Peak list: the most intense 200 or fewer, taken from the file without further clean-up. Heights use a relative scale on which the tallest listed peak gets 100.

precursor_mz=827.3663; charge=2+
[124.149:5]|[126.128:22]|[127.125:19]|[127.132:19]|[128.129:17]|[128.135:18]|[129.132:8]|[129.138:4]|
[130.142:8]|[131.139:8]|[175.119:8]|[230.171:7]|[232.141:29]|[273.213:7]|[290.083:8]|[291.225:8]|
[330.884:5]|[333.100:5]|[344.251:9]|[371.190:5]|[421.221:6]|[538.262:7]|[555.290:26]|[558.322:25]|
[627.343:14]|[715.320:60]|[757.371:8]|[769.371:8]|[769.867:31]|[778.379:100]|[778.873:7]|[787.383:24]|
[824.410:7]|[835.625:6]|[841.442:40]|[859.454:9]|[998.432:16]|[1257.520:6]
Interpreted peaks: y1 +R 175.12 | y2 +G 232.14 | y5 +PPE 555.29 | y6 +C[Carbamidomethyl] 715.32 | b3 +[TMT6plex]-RGD 558.32 | y5-NH3 538.26 | y9-H3PO4 998.43 | b4-H3PO4 627.34 | b6-H3PO4 841.44 | b6-H3PO4²⁺ 421.22 | parent-H3PO4²⁺ 778.38 | cleaved tag 230.17 | reporter ion 126.13 | reporter ion 127.13 | reporter ion 127.13 | reporter ion 128.13 | reporter ion 128.14 | reporter ion 129.13 | reporter ion 129.14 | reporter ion 130.14 | reporter ion 131.14
Assignment: [TMT6plex]-RGDS[Phospho]VDC[Carbamidomethyl]PPEGR
Confidence: 0.99
PTMs: a TMT 6/10/11-plex tag on the N-terminus, phosphorylation on S4 and carbamidomethylation on C7
Mass error: -0.0 ppm
Neutral mass: 1652.718 Da

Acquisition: Species: Mus musculus. Experimental condition: method: TMT labelled, phosphopeptide enrichment, LC-MS/MS. The digesting enzyme was trypsin. Peptide fragmentation: HCD.